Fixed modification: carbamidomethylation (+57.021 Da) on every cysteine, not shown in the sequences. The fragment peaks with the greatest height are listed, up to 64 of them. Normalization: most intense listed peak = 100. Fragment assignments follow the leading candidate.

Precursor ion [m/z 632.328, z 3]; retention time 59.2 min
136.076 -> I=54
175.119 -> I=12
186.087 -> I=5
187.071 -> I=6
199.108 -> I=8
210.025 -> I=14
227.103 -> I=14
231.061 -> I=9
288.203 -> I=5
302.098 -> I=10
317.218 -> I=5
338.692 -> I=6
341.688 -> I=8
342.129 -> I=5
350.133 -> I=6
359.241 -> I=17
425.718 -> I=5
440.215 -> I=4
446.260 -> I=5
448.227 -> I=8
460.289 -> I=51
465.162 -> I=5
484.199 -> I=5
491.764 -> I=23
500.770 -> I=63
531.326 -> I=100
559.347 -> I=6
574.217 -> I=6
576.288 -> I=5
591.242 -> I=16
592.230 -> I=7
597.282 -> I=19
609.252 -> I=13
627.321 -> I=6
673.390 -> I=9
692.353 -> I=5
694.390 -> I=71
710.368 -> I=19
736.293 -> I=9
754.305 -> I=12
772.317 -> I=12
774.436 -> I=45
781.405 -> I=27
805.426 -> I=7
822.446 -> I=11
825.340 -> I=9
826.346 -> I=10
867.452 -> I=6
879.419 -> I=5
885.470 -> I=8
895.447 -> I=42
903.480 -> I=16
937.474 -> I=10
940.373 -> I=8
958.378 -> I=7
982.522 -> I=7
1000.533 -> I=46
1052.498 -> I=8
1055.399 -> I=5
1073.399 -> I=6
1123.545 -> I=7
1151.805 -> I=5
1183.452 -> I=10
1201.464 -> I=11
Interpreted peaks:
317.218,y3
446.260,y4
559.347,y5
673.390,y6
774.436,y7
903.480,y8
1000.533,y9
500.770,y9++
484.199,b4
597.282,b5
710.368,b6
781.405,b7
895.447,b8
448.227,b8++
885.470,y8-H2O
982.522,y9-H2O
491.764,y9-H2O++
692.353,b6-H2O
867.452,a8
Putative IDs:
- VSHCLIANPETNLEAVK, 99%
Modifications: only the fixed ones
Molecular formula: C81H135N23O27S
Share of listed intensity explained: 37%
Bonds covered: 11 of 16
Organism: Dehalococcoides mccartyi
Residues whose order the peaks leave open: V1-C4, A15-K17
Looks chimeric with: QTEYSYADDQYATALR (3+), giving y1 175.119, y2 288.203, y3 359.241, y4 460.289, y5 531.326, b5 609.252, y6 694.390, b6 772.317, y7 822.446, y8 937.474, b8 958.378, y9 1052.498, y10 1123.545, b10 1201.464

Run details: The origin of the sample is Dehalococcoides mccartyi CBDB1. The sample: strain: CBDB1; material: cells; medium: carbonate-buffered synthetic medium with acetate, hydrogen and 1,2,3-trichlorobenzene. Proteins were cut into peptides with trypsin.